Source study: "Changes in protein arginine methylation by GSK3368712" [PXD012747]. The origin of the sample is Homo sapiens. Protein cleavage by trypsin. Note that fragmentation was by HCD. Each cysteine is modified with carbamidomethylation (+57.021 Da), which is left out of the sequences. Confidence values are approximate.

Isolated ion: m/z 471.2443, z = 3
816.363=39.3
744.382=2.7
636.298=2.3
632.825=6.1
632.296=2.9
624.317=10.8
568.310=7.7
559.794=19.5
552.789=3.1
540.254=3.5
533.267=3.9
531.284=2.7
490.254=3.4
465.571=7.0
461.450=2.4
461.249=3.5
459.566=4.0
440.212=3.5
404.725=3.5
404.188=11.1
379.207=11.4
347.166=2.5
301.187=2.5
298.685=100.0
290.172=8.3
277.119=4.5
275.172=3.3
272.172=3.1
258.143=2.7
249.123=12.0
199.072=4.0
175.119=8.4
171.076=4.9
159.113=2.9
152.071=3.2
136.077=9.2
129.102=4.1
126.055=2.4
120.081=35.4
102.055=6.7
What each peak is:
* 298.685 = y5++
* 816.363 = b7
* 120.081 = F immonium
* 559.794 = y10-NH3++
* 249.123 = a2
* 379.207 = y10+++
* 624.317 = y11-NH3++
* 175.119 = y1
* 290.172 = y5-NH3++
* 568.310 = y10++
* 465.571 = precursor-NH3+++
* 102.055 = E immonium
* 632.825 = y11++
* 277.119 = b2
* 404.725 = y7++
* 272.172 = y2
* 531.284 = y9-NH3++
Proposed peptide: FEGNRPDGPR(+14.02)PR, 99%
PTMs: methylation on R10
Chemical formula: C60H94N22O18
Mass error: -0.4 ppm
Protein match: YLP motif-containing protein 1 (YLPM1, P49750)
Location: 785-796
Neutral mass: 1410.711 Da